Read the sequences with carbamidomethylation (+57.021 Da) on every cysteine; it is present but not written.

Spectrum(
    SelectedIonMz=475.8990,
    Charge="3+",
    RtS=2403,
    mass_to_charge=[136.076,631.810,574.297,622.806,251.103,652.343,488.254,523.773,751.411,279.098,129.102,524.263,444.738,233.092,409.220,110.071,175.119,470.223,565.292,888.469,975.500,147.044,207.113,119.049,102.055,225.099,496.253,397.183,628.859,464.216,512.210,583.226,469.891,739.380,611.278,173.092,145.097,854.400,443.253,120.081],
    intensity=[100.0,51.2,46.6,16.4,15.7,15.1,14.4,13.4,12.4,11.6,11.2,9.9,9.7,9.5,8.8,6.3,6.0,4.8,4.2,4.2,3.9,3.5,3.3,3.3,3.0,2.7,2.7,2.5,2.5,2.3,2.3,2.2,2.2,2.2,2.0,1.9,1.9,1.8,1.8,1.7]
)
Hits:
- YDTASHVKDYAR [0.99]
PTMs: none; Elemental formula: C62H92N18O21; Backbone bonds with an ion: 9 of 11; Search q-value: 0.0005; Measured neutral mass: 1424.675 Da; Termini: one end was not made by the enzyme
Assignments: imm(Y) (136.076), y11 2+ (631.810), y10 2+ (574.297), y11-H2O 2+ (622.806), a2 (251.103), y5 (652.343), y8 2+ (488.254), y9 2+ (523.773), y6 (751.411), b2 (279.098), y7 2+ (444.738), y3 (409.220), imm(H) (110.071), y1 (175.119), prec-NH3 3+ (470.223), y10-H2O 2+ (565.292), y7 (888.469), y8 (975.500), internal SH (225.099), internal TASH (397.183), prec-H2O 3+ (469.891), internal TA (173.092), internal TA-CO (145.097)

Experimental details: The sample: material: tempeh; extract: SDS lysate, S-Trap tryptic peptides. Proteolytic enzyme: trypsin. MS2 spectra: HCD, acquired on Orbitrap Exploris 480.